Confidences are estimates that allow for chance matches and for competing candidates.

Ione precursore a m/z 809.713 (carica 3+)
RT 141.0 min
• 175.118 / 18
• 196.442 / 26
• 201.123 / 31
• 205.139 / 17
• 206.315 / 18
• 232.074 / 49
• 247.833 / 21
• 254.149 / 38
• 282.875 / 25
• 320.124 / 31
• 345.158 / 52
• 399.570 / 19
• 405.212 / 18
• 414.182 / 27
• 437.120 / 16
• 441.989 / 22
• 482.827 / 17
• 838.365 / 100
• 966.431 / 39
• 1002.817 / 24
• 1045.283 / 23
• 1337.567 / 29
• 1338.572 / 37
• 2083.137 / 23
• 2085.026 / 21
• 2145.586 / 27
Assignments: y1+ at 175.12; y7+ at 838.37; y8+ at 966.43; y12+ at 1337.57; b2+ at 232.07; b3+ at 345.16; int(GFD) at 320.12; int(SLGF) at 405.21; y12+ 13C at 1338.57
Best match: AC[+57.0215]LISLGFDIANDAQGENEFSR
Reliability: 90%
Not ruled out: none found
Elemental formula: C103H159N29O37S
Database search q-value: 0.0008
Species: Sparus aurata
Order taken from the database: A1-C2, I4-I10, A11-A14, G16-S21

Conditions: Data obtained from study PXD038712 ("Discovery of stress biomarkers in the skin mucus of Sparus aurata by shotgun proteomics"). Organism of origin: Sparus aurata. The sample: material: skin mucus; treatment: hypoxia. Enzyme used for proteolysis: trypsin. Source instrument: Q Exactive.